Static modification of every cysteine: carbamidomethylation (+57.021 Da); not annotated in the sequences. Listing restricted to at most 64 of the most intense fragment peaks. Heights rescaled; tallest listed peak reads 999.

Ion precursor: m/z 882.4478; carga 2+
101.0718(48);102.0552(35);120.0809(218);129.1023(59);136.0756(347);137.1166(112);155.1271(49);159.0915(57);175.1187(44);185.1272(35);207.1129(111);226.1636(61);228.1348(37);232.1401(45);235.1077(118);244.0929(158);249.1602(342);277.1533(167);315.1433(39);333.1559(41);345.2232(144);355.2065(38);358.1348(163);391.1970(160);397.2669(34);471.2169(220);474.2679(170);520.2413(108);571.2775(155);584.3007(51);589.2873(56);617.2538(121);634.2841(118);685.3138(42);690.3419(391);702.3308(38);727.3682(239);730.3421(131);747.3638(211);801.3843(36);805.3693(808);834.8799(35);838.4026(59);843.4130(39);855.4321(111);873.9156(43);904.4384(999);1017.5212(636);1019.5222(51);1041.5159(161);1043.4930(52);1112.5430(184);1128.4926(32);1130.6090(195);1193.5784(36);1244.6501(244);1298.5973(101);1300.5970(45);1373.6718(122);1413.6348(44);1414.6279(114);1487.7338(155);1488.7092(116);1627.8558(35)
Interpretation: YINENLIVN[+0.9840]TDELGR (confidence 0.99)
Modifications: deamidation on N9
Error: +4.1 ppm
Cleavages seen: 13 of 14
Protein: T-complex protein 1 subunit alpha (TCP1, P17987)
Location: 131-145
Protein's organism: Homo sapiens
Stretches of unproven order: Y1-I2
Labelled peaks: 904.44 y8, 805.37 y7, 1017.52 y9, 690.34 y6, 136.08 imm(Y), 249.16 a2, 1244.65 y11, 471.22 INEN internal, 747.36 b6, 1130.61 y10, 474.27 y4, 277.15 b2, 358.13 NEN internal, 391.20 b3, 244.09 NE internal, 571.28 y5-H2O, 1487.73 y13, 345.22 y3, 730.34 b6-NH3, 617.25 b5-NH3, 634.28 b5, 520.24 b4, 589.29 y5, 232.14 y2, 175.12 y1, 228.13 IN internal, 102.06 imm(E)

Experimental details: The sample comes from Homo sapiens. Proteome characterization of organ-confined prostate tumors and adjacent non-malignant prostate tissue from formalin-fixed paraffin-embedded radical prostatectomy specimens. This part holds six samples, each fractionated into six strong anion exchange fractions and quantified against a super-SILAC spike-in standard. Sample conditions: material: prostate tissue, FFPE radical prostatectomy; extract: whole cell protein extract, FASP digest; method: super-SILAC spike-in, SAX fractionation, Q Exactive. Digestion enzyme: trypsin. Fragmentation | HCD.